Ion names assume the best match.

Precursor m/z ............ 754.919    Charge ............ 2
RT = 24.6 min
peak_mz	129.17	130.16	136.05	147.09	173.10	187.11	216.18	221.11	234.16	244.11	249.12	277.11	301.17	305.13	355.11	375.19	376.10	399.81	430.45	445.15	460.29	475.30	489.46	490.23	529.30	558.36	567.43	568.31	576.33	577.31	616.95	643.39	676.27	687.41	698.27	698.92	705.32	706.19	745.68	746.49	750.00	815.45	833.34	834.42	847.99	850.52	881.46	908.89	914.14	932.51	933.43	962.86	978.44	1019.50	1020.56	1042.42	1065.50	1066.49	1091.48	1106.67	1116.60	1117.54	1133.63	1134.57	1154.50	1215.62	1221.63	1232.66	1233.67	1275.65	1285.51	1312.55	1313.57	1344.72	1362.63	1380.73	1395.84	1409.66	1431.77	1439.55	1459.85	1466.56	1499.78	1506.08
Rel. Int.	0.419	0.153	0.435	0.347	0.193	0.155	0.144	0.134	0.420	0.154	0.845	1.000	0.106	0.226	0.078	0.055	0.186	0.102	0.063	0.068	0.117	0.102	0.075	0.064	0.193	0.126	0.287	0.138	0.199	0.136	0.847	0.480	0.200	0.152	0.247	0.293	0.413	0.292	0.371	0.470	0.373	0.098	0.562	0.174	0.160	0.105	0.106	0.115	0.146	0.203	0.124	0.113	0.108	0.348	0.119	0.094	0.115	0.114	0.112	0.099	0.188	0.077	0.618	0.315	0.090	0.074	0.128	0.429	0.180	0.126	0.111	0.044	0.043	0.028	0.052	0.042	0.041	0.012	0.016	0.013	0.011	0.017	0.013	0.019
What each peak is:
147.09	y(1)+
234.16	y(2)+
305.13	y(3)+
475.30	y(5)+
576.33	y(6)+
705.32	y(7)+
833.34	y(8)+
932.51	y(9)+
1019.50	y(10)+
1133.63	y(11)+
567.43	y(11)++
1232.66	y(12)+
616.95	y(12)++
1395.84	y(13)+
698.27	y(13)++
277.11	b(2)+
376.10	b(3)+
490.23	b(4)+
577.31	b(5)+
676.27	b(6)+
1091.48	b(10)+
1275.65	b(12)+
1362.63	b(13)+
216.18	y(2)-H2O+
687.41	y(7)-H2O+
815.45	y(8)-H2O+
1116.60	y(11)-NH3+
1215.62	y(12)-NH3+
1344.72	b(13)-H2O+
249.12	a(2)+
558.36	y(6)-H2O+ or y(11)-H2O++
745.68	parent-H2O++
136.05	Imm-Y
834.42	y(8)+ iso1
1020.56	y(10)+ iso1
1117.54	y(11)-NH3+ iso1
1134.57	y(11)+ iso1
1233.67	y(12)+ iso1
Putative IDs:
  LYVNSVKETGLASK: 99%
Modified residues: none
Molecular formula: C67H113N17O22
Bonds covered: 13 of 13
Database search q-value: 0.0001
Protein's organism: Mus musculus
Order not fixed by the main ion series: none

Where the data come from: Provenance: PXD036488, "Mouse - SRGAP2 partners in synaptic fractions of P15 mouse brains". Sample species: Mus musculus. Sample conditions: strain: Swiss; material: brain synaptic membrane fraction; time: postnatal day 15; extract: co-immunoprecipitation, on-bead tryptic digest. Digestion enzyme: trypsin. Mass spectrometer: Orbitrap Fusion. Fragmentation method: HCD. MS2 resolution: low (0.5 m/z tolerance).